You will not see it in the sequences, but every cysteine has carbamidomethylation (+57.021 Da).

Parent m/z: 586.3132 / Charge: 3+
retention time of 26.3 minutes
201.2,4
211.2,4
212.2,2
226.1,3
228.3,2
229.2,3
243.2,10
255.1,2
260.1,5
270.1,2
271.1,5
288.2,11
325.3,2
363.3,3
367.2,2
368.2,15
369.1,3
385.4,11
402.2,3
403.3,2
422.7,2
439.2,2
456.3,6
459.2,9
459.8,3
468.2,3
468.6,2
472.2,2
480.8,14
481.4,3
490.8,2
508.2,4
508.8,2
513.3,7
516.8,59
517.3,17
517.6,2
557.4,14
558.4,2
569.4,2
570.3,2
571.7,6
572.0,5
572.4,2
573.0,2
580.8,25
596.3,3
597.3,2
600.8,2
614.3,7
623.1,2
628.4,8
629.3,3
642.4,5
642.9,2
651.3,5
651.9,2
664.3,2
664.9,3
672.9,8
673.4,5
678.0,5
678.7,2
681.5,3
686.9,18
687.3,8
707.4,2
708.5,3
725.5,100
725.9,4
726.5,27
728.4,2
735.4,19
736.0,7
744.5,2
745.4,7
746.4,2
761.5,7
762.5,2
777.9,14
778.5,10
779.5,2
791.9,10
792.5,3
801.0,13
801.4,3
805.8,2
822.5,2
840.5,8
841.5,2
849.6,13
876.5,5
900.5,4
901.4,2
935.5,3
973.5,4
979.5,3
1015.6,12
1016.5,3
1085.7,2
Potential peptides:
* RMPQTFRDPATAPLR - 0.99
Formula: C76H125N25O21S; Precursor error: -1.4 ppm; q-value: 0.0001; Protein match: Dual specificity tyrosine-phosphorylation-regulated kinase 1A (DYRK1A, Q13627); Location: 80-94; Taxon: Homo sapiens
Interpreted peaks: y7 = 725.5 | b8++ = 516.8 | y13++ or b13++ = 735.4 | b12++ or y12++ = 686.9 | b3-NH3 or y3-NH3 = 368.2 | y5 = 557.4 | y14++ = 801.0 | y3 = 385.4 | y2 or b2 = 288.2 | b14++ or y14-H2O++ = 791.9 | b7++ = 459.2 | y6 = 628.4 | y8 = 840.5 | b4 = 513.3 | b5 = 614.3 | b6 = 761.5 | y4 = 456.3 | y7++ = 363.3 | b5-H2O = 596.3 | y6 iso1 = 629.3 | y10++ = 572.4 | y8 iso1 = 841.5 | y5 iso1 = 558.4 | b6 iso1 = 762.5

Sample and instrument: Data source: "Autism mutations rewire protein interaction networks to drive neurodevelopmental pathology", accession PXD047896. Taxon: Homo sapiens. Recorded for this sample: method: Orbitrap Fusion Lumos, label-free. Proteins were subjected to digestion with trypsin. The data were collected using HCD fragmentation. Fragment m/z values are accurate only to about 0.5.